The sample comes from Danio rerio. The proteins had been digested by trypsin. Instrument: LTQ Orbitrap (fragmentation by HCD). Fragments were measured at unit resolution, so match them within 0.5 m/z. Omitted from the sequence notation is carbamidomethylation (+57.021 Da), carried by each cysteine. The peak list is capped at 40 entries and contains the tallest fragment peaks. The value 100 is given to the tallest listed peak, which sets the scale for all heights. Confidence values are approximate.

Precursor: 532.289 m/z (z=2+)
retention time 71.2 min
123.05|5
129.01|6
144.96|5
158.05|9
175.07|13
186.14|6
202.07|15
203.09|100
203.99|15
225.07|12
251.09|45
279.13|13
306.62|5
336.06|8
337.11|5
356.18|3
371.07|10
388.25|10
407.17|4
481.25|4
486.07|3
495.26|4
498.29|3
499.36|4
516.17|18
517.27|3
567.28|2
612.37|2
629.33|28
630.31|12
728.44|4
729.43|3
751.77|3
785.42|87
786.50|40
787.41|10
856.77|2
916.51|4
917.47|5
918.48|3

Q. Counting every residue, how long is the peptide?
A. A total of 9 residues.

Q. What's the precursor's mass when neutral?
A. 1062.563 Da = 2 × (m/z − 1.00728).

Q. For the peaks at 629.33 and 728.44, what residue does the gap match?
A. Between the peaks lies a gap of 99.11, matching valine (V), for which the residue mass is 99.07.

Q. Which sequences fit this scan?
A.
* FMGVLQNVR (confidence 0.99)

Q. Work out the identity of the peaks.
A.
  158.05 y1-NH3+
  175.07 y1+
  251.09 a2+
  279.13 b2+
  336.06 b3+
  371.07 y3-NH3+
  388.25 y3+
  407.17 a4+
  498.29 y4-H2O+
  516.17 y4+
  517.27 y4+ isotope
  612.37 y5-NH3+
  629.33 y5+
  630.31 y5+ isotope
  728.44 y6+
  785.42 y7+
  786.50 y7+ isotope
  916.51 y8+

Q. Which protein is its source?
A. Thrombospondin-1 (thbs1a, A0AC58HQ14), residues 208 to 216 (shared; other genes: 1).

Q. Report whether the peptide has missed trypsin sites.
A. Zero.

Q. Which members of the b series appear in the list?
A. b2 and b3.

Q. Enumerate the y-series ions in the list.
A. y1, y3, y4, y5, y6, y7 and y8.